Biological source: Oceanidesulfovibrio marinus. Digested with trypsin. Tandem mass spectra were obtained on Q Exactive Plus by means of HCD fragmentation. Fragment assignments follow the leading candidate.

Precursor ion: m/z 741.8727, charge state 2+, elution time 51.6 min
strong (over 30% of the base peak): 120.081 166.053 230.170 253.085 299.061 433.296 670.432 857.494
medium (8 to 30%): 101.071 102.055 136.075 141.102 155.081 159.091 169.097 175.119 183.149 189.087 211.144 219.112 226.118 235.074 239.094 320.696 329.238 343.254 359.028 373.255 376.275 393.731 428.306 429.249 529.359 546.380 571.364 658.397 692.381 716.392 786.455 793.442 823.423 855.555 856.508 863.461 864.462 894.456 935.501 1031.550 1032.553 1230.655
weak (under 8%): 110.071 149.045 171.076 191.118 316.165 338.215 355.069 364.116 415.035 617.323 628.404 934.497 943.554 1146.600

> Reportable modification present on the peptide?
Yes, list a TMT 6/10/11-plex tag on the N-terminus and oxidation on M11.

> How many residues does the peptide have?
11 residues in total.

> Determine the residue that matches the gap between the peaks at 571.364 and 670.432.
The step is 99.068; valine (V) has residue mass 99.068 and matches it.

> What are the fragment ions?
y1 +M[+15.9949] 166.05, y2 +S 253.09, b1 +[+229.1629]-L 343.25, b3 +LD 571.36, b4 +V 670.43, b5 +W 856.51, b9 1230.66, y2-CH4SO 189.09, y2-H2O 235.07, y3-H2O 364.12, imm E 102.06, imm W 159.09, cleaved tag 230.17

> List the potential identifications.
[+229.1629]-LLDVWSTGESM[+15.9949], high

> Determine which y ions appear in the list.
y1 and y2.

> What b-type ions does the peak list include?
b1, b3, b4, b5 and b9.